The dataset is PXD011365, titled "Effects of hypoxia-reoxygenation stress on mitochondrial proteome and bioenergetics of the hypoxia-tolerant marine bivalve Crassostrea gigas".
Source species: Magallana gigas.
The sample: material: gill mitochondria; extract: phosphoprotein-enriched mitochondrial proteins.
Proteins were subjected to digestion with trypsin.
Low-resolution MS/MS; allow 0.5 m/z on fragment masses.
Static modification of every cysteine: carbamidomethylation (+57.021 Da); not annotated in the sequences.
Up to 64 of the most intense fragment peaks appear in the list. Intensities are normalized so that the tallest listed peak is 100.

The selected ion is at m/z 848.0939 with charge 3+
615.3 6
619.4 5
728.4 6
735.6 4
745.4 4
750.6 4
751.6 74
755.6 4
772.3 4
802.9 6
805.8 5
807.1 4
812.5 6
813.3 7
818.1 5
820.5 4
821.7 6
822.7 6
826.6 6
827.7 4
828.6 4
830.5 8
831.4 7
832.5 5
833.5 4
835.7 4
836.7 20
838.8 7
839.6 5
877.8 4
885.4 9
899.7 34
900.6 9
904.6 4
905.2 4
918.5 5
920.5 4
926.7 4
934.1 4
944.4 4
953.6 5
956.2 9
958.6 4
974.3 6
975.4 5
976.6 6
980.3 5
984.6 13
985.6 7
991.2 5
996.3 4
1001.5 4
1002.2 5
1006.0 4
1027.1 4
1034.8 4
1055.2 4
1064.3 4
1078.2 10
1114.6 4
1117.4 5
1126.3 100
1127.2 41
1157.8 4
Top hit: QYPWGLVEVENLEHNDFIALR
Estimated confidence: strong, 90%
Monoisotopic mass: 2541.2652 Da; Precursor mass error: -2.1 ppm; Share of listed intensity explained: 29%; Cleavages seen: 6 of 20; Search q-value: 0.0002; Residues whose order the peaks leave open: Q1-Y2, P3-W4, V7-L12, E13-D16, F17-R21
What each peak is: 619.4 y5 | 745.4 b6 | 899.7 y15++ | 956.2 y16++ | 984.6 y17++ | 1114.6 y9 | 1126.3 y19++